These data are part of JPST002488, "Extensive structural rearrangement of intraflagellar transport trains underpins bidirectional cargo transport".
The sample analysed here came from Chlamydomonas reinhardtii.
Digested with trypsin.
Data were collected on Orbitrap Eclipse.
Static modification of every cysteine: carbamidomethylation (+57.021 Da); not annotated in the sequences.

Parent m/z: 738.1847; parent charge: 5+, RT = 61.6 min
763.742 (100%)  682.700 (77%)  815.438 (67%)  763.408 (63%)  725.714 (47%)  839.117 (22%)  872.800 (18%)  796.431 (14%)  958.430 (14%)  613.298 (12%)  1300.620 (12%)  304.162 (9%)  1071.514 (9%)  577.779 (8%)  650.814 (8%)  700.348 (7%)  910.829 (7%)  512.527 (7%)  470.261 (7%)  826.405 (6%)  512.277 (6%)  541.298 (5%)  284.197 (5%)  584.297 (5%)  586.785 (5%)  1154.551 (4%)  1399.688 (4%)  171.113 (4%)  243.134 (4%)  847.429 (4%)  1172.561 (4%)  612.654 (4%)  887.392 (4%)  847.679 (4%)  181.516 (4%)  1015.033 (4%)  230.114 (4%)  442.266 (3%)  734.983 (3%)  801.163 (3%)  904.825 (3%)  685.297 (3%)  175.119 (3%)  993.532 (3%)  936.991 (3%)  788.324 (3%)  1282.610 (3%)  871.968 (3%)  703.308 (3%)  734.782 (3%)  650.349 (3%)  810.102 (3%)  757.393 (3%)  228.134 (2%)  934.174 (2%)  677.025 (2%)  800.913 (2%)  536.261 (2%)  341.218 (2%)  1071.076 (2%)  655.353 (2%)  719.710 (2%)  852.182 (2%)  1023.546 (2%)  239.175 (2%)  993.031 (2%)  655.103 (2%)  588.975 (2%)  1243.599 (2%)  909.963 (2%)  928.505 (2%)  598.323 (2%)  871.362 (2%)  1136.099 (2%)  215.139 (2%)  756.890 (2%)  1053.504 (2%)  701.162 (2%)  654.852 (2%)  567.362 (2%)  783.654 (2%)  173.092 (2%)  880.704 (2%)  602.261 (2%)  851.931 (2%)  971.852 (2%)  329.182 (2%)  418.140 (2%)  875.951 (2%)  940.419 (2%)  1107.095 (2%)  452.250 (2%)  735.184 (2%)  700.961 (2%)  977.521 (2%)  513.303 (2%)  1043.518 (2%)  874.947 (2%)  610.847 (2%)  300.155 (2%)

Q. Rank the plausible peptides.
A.
* GLLGEAGCEALTAGVLEPLAAALRGEANRPPAGAEER, confident

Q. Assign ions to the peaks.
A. b2 = 171.113, int. TA = 173.092, y1 = 175.119, int. LT = 215.139, int. AGV = 228.134, int. TAG = 230.114, int. LE = 243.134, b3 = 284.197, int. LGE = 300.155, y2 = 304.162, int. TAGV = 329.182, b4 = 341.218, int. EAGC = 418.140, a5 = 442.266, b5-H2O = 452.250, b5 = 470.261, a6 = 513.303, b6 = 541.298, y11(2+) = 584.297, y17(3+) = 588.975, b7 = 598.323, y18(3+) = 612.654, y19(3+) = 650.349, y20(3+) = 682.700, y21(3+) = 725.714, precursor-NH3(5+) = 734.782, precursor-NH3(5+) iso1 = 734.983, precursor-NH3(5+) iso2 = 735.184, y22(3+) = 763.408, y22(3+) iso1 = 763.742, y23(3+) = 796.431, y24(3+) = 815.438, y8 = 826.405, y25(3+) = 839.117, y26(3+) = 872.800, b9 = 887.392, y18-NH3(2+) = 909.963, y28(3+) = 934.174, b10-H2O = 940.419, b10 = 958.430, y20-NH3(2+) = 1015.033, y20(2+) = 1023.546, a11 = 1043.518, b11-H2O = 1053.504, b11 = 1071.514, y22-NH3(2+) = 1136.099, b12-H2O = 1154.551, b12 = 1172.561, b13 = 1243.599, b14-H2O = 1282.610, b14 = 1300.620, b15 = 1399.688